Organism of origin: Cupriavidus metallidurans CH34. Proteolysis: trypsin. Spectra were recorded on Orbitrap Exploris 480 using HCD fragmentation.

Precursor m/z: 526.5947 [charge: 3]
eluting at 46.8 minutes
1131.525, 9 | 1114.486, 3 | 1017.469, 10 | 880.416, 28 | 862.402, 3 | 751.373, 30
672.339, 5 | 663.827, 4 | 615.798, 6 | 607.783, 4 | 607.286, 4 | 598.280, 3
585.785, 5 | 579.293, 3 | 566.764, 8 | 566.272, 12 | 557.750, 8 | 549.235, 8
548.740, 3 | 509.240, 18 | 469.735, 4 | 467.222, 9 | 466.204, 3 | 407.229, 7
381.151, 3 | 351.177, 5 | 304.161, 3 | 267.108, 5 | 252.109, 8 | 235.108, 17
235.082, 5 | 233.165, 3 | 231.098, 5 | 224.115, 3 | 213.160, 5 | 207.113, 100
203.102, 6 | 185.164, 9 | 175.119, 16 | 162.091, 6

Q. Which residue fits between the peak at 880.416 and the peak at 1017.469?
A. They sit 137.053 apart, and that matches histidine (H) (residue mass 137.059).

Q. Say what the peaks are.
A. 175.119 -> y1 +R; 304.161 -> y2 +E; 467.222 -> y3 +Y; 751.373 -> y6 +GQV; 880.416 -> y7 +E; 1017.469 -> y8 +H; 509.240 -> y8++; 1131.525 -> y9 +N; 615.798 -> y10++ +V; 672.339 -> y11++ +I; 235.108 -> b2 +SF; 862.402 -> y7-H2O; 1114.486 -> y9-NH3; 557.750 -> y9-NH3++; 607.286 -> y10-NH3++; 663.827 -> y11-NH3++; 207.113 -> a2; 185.164 -> IV-CO internal; 213.160 -> IV internal; 224.115 -> NH-CO internal; 252.109 -> NH internal; 267.108 -> HE internal; 351.177 -> VNH internal; 381.151 -> NHE internal; 607.783 -> y10-NH3++ M+1

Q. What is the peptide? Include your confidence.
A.
1. SFIVNHEGQVYER (confidence 0.99)